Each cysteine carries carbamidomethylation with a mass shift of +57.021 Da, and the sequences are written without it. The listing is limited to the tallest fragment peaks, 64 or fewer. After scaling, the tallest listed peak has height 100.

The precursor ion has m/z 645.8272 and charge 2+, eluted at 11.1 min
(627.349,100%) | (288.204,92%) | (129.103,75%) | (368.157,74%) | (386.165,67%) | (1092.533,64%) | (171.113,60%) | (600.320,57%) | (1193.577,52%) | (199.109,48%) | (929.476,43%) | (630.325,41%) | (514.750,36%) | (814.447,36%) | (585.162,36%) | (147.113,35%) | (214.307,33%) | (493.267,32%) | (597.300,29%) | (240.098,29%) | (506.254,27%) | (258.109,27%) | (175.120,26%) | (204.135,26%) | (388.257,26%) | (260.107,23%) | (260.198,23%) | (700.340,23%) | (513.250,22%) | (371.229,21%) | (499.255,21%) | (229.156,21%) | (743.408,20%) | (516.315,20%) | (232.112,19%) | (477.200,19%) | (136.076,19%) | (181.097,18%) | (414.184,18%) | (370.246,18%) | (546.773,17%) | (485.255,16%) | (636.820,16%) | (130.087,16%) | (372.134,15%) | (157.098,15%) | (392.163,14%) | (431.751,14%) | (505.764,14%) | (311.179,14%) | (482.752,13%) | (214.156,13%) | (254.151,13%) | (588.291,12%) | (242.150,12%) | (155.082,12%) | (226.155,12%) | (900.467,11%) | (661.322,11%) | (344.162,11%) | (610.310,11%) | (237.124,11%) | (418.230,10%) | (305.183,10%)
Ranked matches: {"PTYDALHSTTGK": "90%"}
Molecular formula: C56H87N15O20; Theoretical neutral mass: 1289.6252 Da; Precursor neutral mass: 1289.640 Da; Order taken from the database: S8-T9
Assigned peaks: y1 (147.11); y2 (204.14); y3 (305.18); y5 (493.27); y6 (630.33); y7 (743.41); y8 (814.45); y9 (929.48); y10 (1092.53); y10^2 (546.77); y11 (1193.58); y11^2 (597.30); b2 (199.11); b4 (477.20); b6 (661.32); y1-18 (129.10); y1-17 (130.09); y11-18^2 (588.29); b2-18 (181.10); b3-18 (344.16); a2 (171.11); p-18^2 (636.82); imm. Y (136.08)

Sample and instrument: The analysed material came from Danio rerio. Sample conditions: material: gastrointestinal tract. Protease for the digest: trypsin. How were the spectra acquired? On Q Exactive HF, using HCD.